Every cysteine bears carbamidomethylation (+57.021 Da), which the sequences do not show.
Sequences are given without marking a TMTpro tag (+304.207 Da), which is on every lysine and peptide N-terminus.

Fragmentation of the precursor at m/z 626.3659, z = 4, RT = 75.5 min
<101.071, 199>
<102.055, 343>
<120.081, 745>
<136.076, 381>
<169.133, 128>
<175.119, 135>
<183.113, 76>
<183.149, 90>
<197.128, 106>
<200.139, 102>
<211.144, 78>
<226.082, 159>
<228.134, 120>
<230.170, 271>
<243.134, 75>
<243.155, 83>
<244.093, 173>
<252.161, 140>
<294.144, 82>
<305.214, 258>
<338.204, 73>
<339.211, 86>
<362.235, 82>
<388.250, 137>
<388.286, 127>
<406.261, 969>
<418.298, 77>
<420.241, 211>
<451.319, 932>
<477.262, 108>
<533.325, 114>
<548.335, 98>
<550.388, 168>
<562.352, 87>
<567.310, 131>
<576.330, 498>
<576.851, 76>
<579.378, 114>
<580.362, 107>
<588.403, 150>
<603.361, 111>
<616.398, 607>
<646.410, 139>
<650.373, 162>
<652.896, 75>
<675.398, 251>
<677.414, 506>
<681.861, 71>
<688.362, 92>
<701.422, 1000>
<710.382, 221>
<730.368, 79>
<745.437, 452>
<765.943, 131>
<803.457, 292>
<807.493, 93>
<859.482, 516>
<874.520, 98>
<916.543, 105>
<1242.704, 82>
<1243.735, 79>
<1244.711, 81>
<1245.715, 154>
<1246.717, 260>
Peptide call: TPLENLEPVLREDIQK, probability 99%
Mods: only the fixed ones | Theoretical neutral mass: 2501.4350 Da | Precursor mass error: -0.2 ppm | Share of listed intensity explained: 46% | Backbone bonds with an ion: 11 of 15 | Measured neutral mass: 2501.434 Da
What each peak is: y1 at 451.319, y2 at 579.378, y4 at 807.493, y7(2+) at 603.361, y8(2+) at 652.896, y9(2+) at 701.422, y10(2+) at 765.943, b1 at 406.261, b3 at 616.398, b4 at 745.437, b5 at 859.482, y2-NH3 at 562.352, a3 at 588.403, int PLENL at 567.310, int PVLRED at 710.382, imm Q at 101.071, imm E at 102.055, whole tag at 305.214

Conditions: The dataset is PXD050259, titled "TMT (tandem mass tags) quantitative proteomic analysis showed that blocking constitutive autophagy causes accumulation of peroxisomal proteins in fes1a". Taxonomy: Arabidopsis thaliana. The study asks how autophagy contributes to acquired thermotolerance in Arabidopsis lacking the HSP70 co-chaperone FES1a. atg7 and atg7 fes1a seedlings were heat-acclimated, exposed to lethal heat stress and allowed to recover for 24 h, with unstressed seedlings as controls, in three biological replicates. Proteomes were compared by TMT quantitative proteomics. Conditions of this sample: material: seedlings; medium: MS solid medium. Proteins were cut into peptides with trypsin. For these measurements the instrument was Q Exactive HF and fragmentation was done by HCD.